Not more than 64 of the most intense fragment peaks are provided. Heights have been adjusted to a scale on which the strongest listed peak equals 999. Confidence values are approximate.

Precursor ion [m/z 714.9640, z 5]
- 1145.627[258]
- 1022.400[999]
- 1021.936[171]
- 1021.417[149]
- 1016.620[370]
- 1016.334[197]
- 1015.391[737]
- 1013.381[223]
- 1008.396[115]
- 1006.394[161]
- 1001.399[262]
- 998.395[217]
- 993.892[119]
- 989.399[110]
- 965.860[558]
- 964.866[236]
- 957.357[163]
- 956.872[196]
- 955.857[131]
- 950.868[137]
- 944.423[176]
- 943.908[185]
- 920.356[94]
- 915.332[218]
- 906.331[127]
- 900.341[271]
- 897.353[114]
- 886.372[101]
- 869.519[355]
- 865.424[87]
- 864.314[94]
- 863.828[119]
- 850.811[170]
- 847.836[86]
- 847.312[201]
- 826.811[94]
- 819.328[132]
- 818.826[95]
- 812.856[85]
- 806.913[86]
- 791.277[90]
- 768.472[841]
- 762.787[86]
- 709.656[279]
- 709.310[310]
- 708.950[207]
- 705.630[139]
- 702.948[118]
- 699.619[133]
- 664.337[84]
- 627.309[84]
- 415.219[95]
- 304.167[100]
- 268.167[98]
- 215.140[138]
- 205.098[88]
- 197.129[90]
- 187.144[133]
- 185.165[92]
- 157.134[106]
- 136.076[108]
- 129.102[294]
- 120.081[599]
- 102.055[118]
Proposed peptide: LAYWNVKHPDNKIGNFQLSNKEYFDAFVGR, probability 60%
Observed mass: 3569.784 Da
Marked peaks: 664.337 [y6] | 157.134 [a2] | 102.055 [imm. E] | 120.081 [imm. F] | 136.076 [imm. Y]
Likely also present: VSVEFTPALQIAR [z=2] - 415.219 [b4] | 768.472 [y7] | 869.519 [y8] | 1145.627 [y10]

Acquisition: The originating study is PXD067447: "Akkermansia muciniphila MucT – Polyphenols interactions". This sample is of Akkermansia muciniphila ATCC BAA-835 origin. Recorded for this sample: strain: MucT (ATCC BAA-835); material: cells; medium: basal medium; treatment: vehicle control; time: 21 h. Cleaved with trypsin. Acquisition details: instrument Orbitrap Exploris 480, fragmentation HCD.